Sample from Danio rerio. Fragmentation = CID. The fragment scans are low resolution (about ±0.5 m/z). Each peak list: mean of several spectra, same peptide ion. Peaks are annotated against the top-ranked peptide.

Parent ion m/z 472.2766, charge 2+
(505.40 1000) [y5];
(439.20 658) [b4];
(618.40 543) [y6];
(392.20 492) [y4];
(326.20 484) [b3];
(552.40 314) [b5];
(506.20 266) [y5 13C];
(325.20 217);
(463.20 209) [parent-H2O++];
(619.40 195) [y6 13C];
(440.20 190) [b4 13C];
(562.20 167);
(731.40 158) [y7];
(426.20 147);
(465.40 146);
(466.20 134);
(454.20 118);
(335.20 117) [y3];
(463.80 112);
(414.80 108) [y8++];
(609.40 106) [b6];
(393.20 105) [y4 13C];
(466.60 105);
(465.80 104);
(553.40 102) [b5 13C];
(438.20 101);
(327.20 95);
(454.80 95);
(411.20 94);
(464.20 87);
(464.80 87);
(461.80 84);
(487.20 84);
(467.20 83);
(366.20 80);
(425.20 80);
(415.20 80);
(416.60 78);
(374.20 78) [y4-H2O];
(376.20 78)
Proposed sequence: DPLLIGSTK - very high, 99%
Mods: none
Molecular formula: C42H74N10O14
Monoisotopic mass: 942.5386 Da
Explained intensity: 68%